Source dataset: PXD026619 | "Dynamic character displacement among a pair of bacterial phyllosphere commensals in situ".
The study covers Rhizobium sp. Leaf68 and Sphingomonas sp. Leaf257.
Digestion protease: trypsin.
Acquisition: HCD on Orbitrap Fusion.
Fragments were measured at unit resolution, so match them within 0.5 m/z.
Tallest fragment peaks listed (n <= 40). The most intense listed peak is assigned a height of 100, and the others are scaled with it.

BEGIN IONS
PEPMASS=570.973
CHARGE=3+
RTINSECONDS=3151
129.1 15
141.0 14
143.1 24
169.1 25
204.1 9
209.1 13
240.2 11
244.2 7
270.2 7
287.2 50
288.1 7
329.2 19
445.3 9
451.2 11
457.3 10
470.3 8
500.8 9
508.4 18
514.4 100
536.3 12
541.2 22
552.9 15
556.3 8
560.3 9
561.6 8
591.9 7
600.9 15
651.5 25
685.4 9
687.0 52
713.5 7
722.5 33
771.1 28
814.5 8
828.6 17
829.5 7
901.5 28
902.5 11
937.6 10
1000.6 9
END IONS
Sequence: GLPAATEAVSEEVKGPR
Conf.: almost certain, 99%
Molecular formula: C73H123N21O26 | Calculated monoisotopic mass: 1709.8948 Da | Intensity explained: 47% | Backbone bonds with an ion: 13 of 16 | From protein: Glycine--tRNA ligase beta subunit (glyS, A0A147HRY4) | Stretches of unproven order: G1-L2, G15-R17
Matched peaks: 143.1: a2, 240.2: a3, 329.2: y3, 451.2: y8++, 457.3: y4, 500.8: y9++, 536.3: y10++, 556.3: y5, 591.9: y11-H2O++, 600.9: y11++, 651.5: y12++, 685.4: y6, 687.0: y13++, 713.5: y14-H2O++, 722.5: y14++, 771.1: y15++, 814.5: y7, 901.5: y8, 902.5: y8 iso1, 1000.6: y9